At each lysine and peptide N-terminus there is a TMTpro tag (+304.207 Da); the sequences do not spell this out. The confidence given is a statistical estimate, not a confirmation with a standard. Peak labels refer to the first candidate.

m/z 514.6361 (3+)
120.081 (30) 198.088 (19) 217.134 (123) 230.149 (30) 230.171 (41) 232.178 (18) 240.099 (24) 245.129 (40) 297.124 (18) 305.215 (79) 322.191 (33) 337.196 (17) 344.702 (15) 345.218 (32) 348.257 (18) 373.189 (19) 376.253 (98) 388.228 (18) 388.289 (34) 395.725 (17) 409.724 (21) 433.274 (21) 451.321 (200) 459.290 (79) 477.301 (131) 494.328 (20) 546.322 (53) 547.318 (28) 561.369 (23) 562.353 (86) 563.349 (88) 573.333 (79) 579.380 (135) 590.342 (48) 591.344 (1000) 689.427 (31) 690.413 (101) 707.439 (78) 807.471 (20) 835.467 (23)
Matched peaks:
y1 +K: 451.321
y2 +Q: 579.380
y3 +Q: 707.439
b1 +A: 376.253
b2 +T: 477.301
b3 +N: 591.344
b5 +PF: 835.467
y2-H2O: 561.369
y2-NH3: 562.353
y3-H2O: 689.427
y3-NH3: 690.413
b2-H2O: 459.290
b3-H2O: 573.333
a1: 348.257
a3: 563.349
a5: 807.471
internal PF-CO: 217.134
internal PF: 245.129
internal PFQ: 373.189
imm. F: 120.081
cleaved tag: 305.215
Match: ATNPFQQK 99%
Molecular formula: C57[13C]14H114N14[15N]4O19
Precursor error: +0.4 ppm
Explained intensity: 83%
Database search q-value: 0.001
Species: Mus musculus
Measured neutral mass: 1540.886 Da

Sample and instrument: Species: Mus musculus. Sample details: strain: Ts65Dn x B6C3F1 offspring; material: cerebral cortex synaptic fraction; extract: Triton-insoluble synaptic fraction. Peptides were produced with trypsin as the protease. Tandem mass spectra were obtained on Orbitrap Fusion.